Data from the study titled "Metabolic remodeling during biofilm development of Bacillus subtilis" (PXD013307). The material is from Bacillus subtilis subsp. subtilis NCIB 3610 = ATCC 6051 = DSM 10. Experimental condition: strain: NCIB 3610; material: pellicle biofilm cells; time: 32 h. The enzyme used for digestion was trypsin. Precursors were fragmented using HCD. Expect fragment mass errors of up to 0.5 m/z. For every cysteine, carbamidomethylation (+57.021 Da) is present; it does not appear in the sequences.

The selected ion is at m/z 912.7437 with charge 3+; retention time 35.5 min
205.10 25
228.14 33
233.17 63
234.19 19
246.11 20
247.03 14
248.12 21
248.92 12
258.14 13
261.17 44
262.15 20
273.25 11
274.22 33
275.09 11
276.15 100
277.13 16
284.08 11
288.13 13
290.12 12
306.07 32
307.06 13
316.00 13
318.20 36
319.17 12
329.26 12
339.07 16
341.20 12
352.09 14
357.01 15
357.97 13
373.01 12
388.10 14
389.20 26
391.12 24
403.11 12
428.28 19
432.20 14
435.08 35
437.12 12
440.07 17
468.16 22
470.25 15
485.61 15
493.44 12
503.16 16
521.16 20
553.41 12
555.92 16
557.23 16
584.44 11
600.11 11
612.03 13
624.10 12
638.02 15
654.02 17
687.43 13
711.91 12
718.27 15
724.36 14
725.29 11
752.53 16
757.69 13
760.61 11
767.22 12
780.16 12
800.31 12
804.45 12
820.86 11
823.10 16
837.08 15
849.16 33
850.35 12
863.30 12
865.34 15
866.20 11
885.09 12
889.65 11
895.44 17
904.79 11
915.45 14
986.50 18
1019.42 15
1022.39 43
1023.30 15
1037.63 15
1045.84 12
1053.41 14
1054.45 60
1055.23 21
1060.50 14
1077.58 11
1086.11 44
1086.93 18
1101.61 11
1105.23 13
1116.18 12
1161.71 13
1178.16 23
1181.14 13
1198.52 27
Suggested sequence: IFGFTPTNGMHNIHM[Oxidation]NQGNAM[Oxidation]DTR - probable
Modified residues: oxidation on M15 and oxidation on M21; Share of listed intensity explained: 23%; Backbone bonds with an ion: 7 of 23; Source protein: Uncharacterized protein YukJ (yukJ, C0SPB1); Protein positions: 150-173; Taxon: Bacillus subtilis
Explained peaks: 276.15 -> y2, 391.12 -> y3, 1022.39 -> y9, 1037.63 -> y18(2+), 1086.11 -> y19(2+), 261.17 -> b2, 318.20 -> b3, 258.14 -> y2-18, 521.16 -> y4-17, 233.17 -> a2, 1023.30 -> y9 isotope